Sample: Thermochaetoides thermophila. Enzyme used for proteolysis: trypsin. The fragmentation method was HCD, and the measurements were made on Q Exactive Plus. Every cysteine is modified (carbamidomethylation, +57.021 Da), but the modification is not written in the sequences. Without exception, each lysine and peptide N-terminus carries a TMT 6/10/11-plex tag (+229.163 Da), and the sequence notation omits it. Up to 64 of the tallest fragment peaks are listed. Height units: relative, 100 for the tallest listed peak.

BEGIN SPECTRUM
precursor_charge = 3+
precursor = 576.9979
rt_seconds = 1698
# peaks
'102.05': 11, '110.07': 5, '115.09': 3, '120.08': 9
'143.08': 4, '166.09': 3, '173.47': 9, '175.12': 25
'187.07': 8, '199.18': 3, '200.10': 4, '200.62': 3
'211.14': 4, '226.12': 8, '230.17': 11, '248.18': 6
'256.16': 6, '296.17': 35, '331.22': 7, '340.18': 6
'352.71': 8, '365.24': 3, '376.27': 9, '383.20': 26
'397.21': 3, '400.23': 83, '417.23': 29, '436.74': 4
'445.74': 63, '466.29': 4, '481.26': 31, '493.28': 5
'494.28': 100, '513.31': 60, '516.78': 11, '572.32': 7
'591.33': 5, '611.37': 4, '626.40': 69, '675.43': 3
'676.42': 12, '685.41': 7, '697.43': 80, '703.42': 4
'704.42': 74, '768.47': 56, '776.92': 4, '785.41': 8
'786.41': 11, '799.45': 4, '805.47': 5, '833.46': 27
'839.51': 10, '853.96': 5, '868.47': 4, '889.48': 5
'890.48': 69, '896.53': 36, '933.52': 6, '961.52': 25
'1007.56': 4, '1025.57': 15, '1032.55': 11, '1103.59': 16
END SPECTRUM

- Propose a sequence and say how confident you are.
  TYPLEGAAALLPQR
Estimated probability: 99%

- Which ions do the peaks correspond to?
  102.05,imm(E)
115.09,int AA-CO
143.08,int AA
175.12,y1
187.07,int EG
200.10,int GAA
200.62,y3++
211.14,int PL
226.12,int PQ
230.17,intact tag
256.16,int AAL
331.22,b1
383.20,y3-NH3
397.21,int PLEG
400.23,y3
466.29,a2
494.28,b2
513.31,y4
591.33,b3
626.40,y5
676.42,a4
697.43,y6
704.42,b4
768.47,y7
805.47,a5
833.46,b5
839.51,y8
890.48,b6
896.53,y9
933.52,a7
961.52,b7
1007.56,y10-H2O
1025.57,y10
1032.55,b8
1103.59,b9

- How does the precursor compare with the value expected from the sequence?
  From the calculated m/z, 576.9997, an error of -3.1 ppm follows.

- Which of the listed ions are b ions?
  b1, b2, b3, b4, b5, b6, b7, b8 and b9.

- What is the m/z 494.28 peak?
  You are looking at b2 at m/z 494.28, which corresponds to the first 2 residues (TY), charge 1+.

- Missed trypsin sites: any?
  No missed sites.